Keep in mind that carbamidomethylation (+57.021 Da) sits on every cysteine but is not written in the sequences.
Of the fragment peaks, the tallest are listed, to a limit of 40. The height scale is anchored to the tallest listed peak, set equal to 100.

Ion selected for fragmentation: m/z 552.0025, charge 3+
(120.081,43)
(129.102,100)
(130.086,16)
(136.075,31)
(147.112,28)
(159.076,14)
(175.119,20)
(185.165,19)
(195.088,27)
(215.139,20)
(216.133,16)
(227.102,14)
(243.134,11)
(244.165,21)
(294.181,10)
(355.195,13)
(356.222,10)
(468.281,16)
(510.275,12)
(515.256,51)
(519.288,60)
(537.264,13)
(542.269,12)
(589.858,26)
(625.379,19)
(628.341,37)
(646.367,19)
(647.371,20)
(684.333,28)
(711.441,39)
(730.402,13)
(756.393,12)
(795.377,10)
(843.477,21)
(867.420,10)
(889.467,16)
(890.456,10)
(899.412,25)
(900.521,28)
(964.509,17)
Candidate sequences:
* SKLFPEKLPELKPK (90%)
Elemental formula: C79H132N18O20
Monoisotopic mass: 1652.9865 Da
Mass error: -0.5 ppm
Matched intensity: 35%
Bond coverage: 5 of 13
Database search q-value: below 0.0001
Measured neutral mass: 1652.986 Da
Residues the ladder does not order: S1-K2, L3-F4, P5-L8, P9-K12
Peaks accounted for: 120.081 is imm F | 129.102 is y1-18 | 130.086 is y1-17 | 147.112 is y1 | 216.133 is b2 | 244.165 is y2 | 355.195 is PEK internal | 356.222 is y6(2+) | 468.281 is PEKL internal | 589.858 is y10(2+) | 711.441 is y6
Probably mixed in: TRQELQSQFDQFK, charge 3, m/z 552.28; its peaks: 294.181 is y2 | 515.256 is b4 | 537.264 is y4 | 628.341 is b5 | 684.333 is y5 | 756.393 is b6

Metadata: The sample was obtained from Nasonia vitripennis. The digest was prepared with trypsin. Mass spectrometer: Q Exactive HF.